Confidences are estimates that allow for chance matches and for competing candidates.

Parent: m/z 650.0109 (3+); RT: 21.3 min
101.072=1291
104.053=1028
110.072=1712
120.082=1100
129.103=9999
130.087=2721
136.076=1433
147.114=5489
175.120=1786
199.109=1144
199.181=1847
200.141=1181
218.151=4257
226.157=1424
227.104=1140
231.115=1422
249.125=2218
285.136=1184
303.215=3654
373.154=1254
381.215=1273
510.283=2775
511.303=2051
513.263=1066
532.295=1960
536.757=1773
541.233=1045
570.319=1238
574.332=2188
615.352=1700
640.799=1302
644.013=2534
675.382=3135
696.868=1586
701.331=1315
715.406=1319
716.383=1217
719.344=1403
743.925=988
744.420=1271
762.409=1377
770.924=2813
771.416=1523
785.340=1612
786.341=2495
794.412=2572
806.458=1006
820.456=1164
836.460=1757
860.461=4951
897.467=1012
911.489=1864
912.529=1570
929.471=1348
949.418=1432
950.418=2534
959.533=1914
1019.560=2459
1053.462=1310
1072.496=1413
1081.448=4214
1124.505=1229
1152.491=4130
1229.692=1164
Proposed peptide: EFNAKEPLPKAVQDYAK
How sure: very high, 99%
Monoisotopic mass: 1947.0102 Da
Error: +0.4 ppm
Matched intensity: 44%
Backbone bonds with an ion: 8 of 16
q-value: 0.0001
Protein: Electron transfer flavoprotein subunit alpha (DEACI_2542, A0A8S0WGG4)
Species: Acididesulfobacillus acetoxydans
Residues the ladder does not order: E1-F2, N3-A4, K5-E6, P7-L8, P9-K10, A11-D14
Peak identities: 147.114 -> y1+ | 218.151 -> y2+ | 381.215 -> y3+ | 794.412 -> y7+ | 1019.560 -> y9+ | 510.283 -> y9++ | 1229.692 -> y11+ | 615.352 -> y11++ | 743.925 -> y13++ | 836.460 -> y15++ | 719.344 -> b6+ | 929.471 -> b8+ | 129.103 -> y1-H2O+ | 130.087 -> y1-NH3+ | 200.141 -> y2-H2O+ | 770.924 -> y14-NH3++ | 373.154 -> b3-H2O+ | 701.331 -> b6-H2O+ | 249.125 -> a2+ | 644.013 -> prec-H2O+++ | 101.072 -> imm(Q) | 120.082 -> imm(F) | 136.076 -> imm(Y) | 744.420 -> y13++ M+1
Likely co-fragmented peptide: LLFHPQTGKLYGGQVVGQTGVDKR (4+, m/z 650.36): 175.120 -> y1+ | 303.215 -> y2+ | 511.303 -> b4+ | 574.332 -> y5+ | 675.382 -> y6+ | 860.461 -> y8+ | 959.533 -> y9+

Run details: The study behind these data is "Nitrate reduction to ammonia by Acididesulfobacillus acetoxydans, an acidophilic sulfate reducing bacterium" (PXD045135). The specimen is from Acididesulfobacillus acetoxydans. Enzyme: trypsin. Fragmentation: HCD; instrument: Orbitrap Exploris 480.